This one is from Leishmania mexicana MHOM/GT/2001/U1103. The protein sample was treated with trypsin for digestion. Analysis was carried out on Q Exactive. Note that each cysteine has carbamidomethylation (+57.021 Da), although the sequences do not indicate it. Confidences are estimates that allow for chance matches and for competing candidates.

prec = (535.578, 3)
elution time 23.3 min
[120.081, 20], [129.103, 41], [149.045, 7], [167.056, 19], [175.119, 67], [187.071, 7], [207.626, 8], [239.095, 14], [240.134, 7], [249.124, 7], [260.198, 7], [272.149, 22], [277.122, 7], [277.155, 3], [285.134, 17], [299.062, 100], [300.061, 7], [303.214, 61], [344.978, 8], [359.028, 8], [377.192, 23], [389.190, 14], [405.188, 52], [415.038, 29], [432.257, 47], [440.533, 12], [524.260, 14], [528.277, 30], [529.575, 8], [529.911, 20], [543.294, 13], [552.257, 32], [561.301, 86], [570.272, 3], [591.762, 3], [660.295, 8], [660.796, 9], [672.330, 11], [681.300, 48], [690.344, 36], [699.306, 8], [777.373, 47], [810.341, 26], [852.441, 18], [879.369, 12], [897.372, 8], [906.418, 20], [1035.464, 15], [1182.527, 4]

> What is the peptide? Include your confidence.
{"EGVHFEESEEEKR": "near certain"}

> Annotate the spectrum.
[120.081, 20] immonium F, [129.103, 41] unassigned, [149.045, 7] unassigned, [167.056, 19] unassigned, [175.119, 67] y1, [187.071, 7] b2, [207.626, 8] y3-18^2, [239.095, 14] unassigned, [240.134, 7] unassigned, [249.124, 7] unassigned, [260.198, 7] unassigned, [272.149, 22] y4-18^2, [277.122, 7] unassigned, [277.155, 3] unassigned, [285.134, 17] HF internal, [299.062, 100] unassigned, [300.061, 7] unassigned, [303.214, 61] y2, [344.978, 8] unassigned, [359.028, 8] unassigned, [377.192, 23] unassigned, [389.190, 14] y6^2, [405.188, 52] b4-18, [415.038, 29] unassigned, [432.257, 47] y3, [440.533, 12] y10^3, [524.260, 14] unassigned, [528.277, 30] unassigned, [529.575, 8] p-18^3, [529.911, 20] p-17^3, [543.294, 13] y4-18, [552.257, 32] b5-18, [561.301, 86] y4, [570.272, 3] b5, [591.762, 3] y9^2, [660.295, 8] y10^2, [660.796, 9] y10^2 iso1, [672.330, 11] y5-18, [681.300, 48] b6-18, [690.344, 36] y5, [699.306, 8] b6, [777.373, 47] y6, [810.341, 26] b7-18, [852.441, 18] unassigned, [879.369, 12] unassigned, [897.372, 8] b8-18, [906.418, 20] y7, [1035.464, 15] y8, [1182.527, 4] y9